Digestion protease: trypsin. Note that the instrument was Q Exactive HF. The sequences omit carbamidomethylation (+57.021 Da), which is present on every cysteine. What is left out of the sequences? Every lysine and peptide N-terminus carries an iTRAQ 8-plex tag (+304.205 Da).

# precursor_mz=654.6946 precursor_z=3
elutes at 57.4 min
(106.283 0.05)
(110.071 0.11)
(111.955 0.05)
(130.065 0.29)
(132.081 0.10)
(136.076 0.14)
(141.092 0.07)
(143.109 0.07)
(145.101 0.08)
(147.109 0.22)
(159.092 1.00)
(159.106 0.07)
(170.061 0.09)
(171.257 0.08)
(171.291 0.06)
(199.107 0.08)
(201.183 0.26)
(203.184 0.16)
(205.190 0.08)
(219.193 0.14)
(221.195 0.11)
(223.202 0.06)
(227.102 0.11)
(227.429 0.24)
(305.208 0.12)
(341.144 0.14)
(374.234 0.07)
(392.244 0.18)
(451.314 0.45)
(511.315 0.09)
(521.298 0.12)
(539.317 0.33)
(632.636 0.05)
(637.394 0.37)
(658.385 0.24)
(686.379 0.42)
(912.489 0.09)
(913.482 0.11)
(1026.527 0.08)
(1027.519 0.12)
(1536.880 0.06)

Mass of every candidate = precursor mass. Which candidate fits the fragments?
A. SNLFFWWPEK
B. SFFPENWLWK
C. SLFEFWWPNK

Option B: SFFPENWLWK. How many b and y ions does each candidate match? 2 for A, 7 for B and 2 for C.

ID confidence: 0.99
Identified fragments:
  159.09 imm W
  199.11 int PE-CO
  227.10 int PE
  341.14 int PEN
  392.24 b1
  451.31 y1
  511.32 a2
  521.30 b2-H2O
  539.32 b2
  637.39 y2
  658.39 a3
  686.38 b3
  912.49 b5
  1026.53 b6